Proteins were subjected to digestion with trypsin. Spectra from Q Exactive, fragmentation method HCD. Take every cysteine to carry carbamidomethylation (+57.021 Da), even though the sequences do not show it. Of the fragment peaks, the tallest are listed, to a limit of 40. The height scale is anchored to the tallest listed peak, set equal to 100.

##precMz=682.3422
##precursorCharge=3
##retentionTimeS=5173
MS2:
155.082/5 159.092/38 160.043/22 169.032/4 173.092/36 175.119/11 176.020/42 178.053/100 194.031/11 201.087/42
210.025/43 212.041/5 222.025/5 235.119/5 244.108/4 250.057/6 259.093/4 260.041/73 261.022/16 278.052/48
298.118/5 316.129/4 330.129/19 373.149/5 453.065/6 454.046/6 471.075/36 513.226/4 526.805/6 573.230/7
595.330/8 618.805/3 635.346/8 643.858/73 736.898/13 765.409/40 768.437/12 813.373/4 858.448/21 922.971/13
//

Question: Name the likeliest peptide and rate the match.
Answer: AEEWGWPHQRPPQTGLR - 0.99

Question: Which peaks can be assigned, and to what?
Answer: [(643.858, "y11²⁺"), (201.087, "b2"), (765.409, "y13²⁺"), (159.092, "Imm-W"), (173.092, "a2"), (858.448, "y14²⁺"), (330.129, "b3"), (736.898, "y12²⁺"), (922.971, "y15²⁺"), (768.437, "y7"), (175.119, "y1"), (635.346, "y11-NH3²⁺"), (595.330, "y10²⁺"), (573.230, "b5"), (526.805, "y9²⁺"), (235.119, "internal-PH"), (298.118, "internal-EW-H2O"), (373.149, "internal-EWG"), (244.108, "internal-WG"), (316.129, "internal-EW"), (259.093, "internal-EE")]

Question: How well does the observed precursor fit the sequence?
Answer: A theoretical m/z of 682.3415 puts the error at +1.0 ppm.

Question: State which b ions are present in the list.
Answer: b2, b3 and b5.